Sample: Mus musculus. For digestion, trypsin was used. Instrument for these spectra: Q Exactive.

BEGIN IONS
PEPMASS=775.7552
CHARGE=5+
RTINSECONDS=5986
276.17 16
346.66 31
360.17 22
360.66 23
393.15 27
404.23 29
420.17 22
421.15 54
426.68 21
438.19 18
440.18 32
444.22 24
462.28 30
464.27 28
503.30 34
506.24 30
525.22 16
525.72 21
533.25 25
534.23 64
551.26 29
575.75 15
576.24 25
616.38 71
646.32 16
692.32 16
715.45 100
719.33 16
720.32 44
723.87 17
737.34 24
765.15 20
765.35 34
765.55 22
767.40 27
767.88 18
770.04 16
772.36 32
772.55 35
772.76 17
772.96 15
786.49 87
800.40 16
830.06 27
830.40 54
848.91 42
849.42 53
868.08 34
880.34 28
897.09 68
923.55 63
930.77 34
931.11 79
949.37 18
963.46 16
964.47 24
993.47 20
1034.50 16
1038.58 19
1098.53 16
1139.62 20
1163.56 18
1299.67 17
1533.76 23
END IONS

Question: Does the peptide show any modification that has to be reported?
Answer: Yes. To report: carbamidomethylation on C7 and carbamidomethylation on C22.

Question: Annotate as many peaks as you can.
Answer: 276.17 -> y2 | 404.23 -> y3 | 503.30 -> y4 | 616.38 -> y5 | 715.45 -> y6 | 786.49 -> y7 | 923.55 -> y8 | 462.28 -> y8++ | 1038.58 -> y9 | 1139.62 -> y10 | 1299.67 -> y11 | 723.87 -> y12++ | 1533.76 -> y13 | 848.91 -> y14++ | 1034.50 -> y17++ | 1098.53 -> y18++ | 830.06 -> y20+++ | 868.08 -> y21+++ | 897.09 -> y22+++ | 930.77 -> y23+++ | 964.47 -> y24+++ | 993.47 -> y25+++ | 551.26 -> b5 | 737.34 -> b6 | 420.17 -> b4-H2O | 421.15 -> b4-NH3 | 533.25 -> b5-H2O | 534.23 -> b5-NH3 | 719.33 -> b6-H2O | 720.32 -> b6-NH3 | 360.17 -> b6-H2O++ | 360.66 -> b6-NH3++ | 880.34 -> b7-NH3 | 440.18 -> b7-H2O++ | 772.36 -> prec-NH3^5 | 772.55 -> prec-NH3^5 13C | 772.76 -> prec-NH3^5 13C2 | 772.96 -> prec-NH3^5 13C3 | 830.40 -> y20+++ 13C | 849.42 -> y14++ 13C | 931.11 -> y23+++ 13C

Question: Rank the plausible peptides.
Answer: QDGHLWC(cam)STTSNYEQDQKYSFC(cam)TDHAVLVQTR (prob. 0.99)

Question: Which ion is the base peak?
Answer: The peak at m/z 715.45 is y6: the last 6 residues (VLVQTR), charge 1+.

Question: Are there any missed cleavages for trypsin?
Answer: n = 1; after K18.

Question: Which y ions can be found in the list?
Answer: y2, y3, y4, y5, y6, y7, y8, y9, y10, y11, y12, y13, y14, y17, y18, y20, y21, y22, y23, y24 and y25.

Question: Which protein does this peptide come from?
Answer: Fibronectin (Fn1, P11276), residues 380 to 411.